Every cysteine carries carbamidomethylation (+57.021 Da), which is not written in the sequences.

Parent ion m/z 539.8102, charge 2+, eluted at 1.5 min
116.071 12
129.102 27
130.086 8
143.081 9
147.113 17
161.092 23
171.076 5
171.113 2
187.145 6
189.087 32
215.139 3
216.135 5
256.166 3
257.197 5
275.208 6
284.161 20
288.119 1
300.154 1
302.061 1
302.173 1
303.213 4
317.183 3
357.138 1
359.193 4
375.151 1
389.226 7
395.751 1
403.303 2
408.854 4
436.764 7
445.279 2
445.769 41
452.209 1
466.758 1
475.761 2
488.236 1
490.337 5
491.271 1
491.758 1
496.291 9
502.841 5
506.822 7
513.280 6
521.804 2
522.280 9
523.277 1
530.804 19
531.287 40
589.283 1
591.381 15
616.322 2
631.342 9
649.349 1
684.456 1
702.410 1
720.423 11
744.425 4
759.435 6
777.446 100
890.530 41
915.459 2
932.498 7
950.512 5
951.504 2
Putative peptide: STIGETSKKK
Estimated probability: 0.99
PTMs: none
Monoisotopic mass: 1077.6030 Da
Share of listed intensity explained: 77%
Taxon: Homo sapiens
Measured neutral mass: 1077.606 Da
Residues whose order the peaks leave open: none
Peak annotations:
- 147.113: y1
- 275.208: y2
- 403.303: y3
- 490.337: y4
- 591.381: y5
- 720.423: y6
- 777.446: y7
- 389.226: y7^2
- 890.530: y8
- 445.769: y8^2
- 496.291: y9^2
- 189.087: b2
- 302.173: b3
- 359.193: b4
- 488.236: b5
- 589.283: b6
- 932.498: b9
- 466.758: b9^2
- 129.102: y1-H2O
- 130.086: y1-NH3
- 257.197: y2-H2O
- 702.410: y6-H2O
- 759.435: y7-H2O
- 436.764: y8-H2O^2
- 171.076: b2-H2O
- 284.161: b3-H2O
- 161.092: a2
- 530.804: precursor-H2O^2
- 171.113: int(IG)
- 187.145: int(TI-CO)
- 215.139: int(TI)
- 216.135: int(SK)
- 288.119: int(GET)
- 300.154: int(IGE)
- 317.183: int(TSK)
- 375.151: int(GETS)
- 445.279: int(TSKK)

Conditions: The sample material stems from Homo sapiens. The sample: strain: SUP-B15; material: cells; extract: HLA class I bound peptides (immunoprecipitation); method: Q Exactive. Tandem mass spectra were obtained by HCD.